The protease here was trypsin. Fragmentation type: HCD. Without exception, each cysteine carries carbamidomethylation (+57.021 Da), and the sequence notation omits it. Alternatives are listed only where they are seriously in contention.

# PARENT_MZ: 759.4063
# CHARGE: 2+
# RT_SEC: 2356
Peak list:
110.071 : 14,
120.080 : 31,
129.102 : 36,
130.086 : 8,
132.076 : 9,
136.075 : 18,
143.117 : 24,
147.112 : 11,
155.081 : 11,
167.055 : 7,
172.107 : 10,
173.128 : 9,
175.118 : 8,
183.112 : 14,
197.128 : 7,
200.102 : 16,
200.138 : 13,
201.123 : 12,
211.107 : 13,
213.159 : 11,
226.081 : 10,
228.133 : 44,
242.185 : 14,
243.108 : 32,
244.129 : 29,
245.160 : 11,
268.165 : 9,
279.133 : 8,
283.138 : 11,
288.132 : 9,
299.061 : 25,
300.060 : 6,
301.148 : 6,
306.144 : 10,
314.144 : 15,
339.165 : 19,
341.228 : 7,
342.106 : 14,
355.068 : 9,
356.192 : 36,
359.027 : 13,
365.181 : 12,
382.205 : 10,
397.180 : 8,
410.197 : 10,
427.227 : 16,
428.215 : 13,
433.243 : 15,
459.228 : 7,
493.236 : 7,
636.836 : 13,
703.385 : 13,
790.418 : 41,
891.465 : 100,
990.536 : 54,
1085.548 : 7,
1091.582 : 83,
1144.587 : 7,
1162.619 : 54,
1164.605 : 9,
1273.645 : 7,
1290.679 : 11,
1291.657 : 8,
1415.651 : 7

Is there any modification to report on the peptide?
No.

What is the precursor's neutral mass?
The value is 1516.798 Da, the product of (m/z − 1.00728) and 2.

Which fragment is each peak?
imm. F at 120.080; internal PG at 155.081; internal QA-CO at 172.107; internal TV-CO at 173.128; internal TV-H2O at 183.112; internal QA at 200.102; a(2) at 200.138; internal TV at 201.123; b(2)-NH3 at 211.107; b(2) at 228.133; internal NQ at 243.108; internal PGL at 268.165; internal QAT-H2O at 283.138; internal QAT at 301.148; internal NQA at 314.144; b(3)-NH3 at 339.165; b(3) at 356.192; b(4) at 427.227; y(4) at 433.243; internal TSNR at 459.228; y(12)-H2O(2+) at 636.836; y(6) at 703.385; y(7) at 790.418; y(8) at 891.465; y(9) at 990.536; y(10) at 1091.582; y(11) at 1162.619; b(11)-H2O at 1164.605; y(12)-NH3 at 1273.645; y(12) at 1290.679

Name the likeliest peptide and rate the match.
LNQATVTSNRPGLF
Assignment confidence: firm, 99%

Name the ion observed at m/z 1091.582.
The ion y(10) accounts for m/z 1091.582: the last 10 residues (TVTSNRPGLF), charge 1+.

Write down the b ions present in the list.
b2, b3 and b4.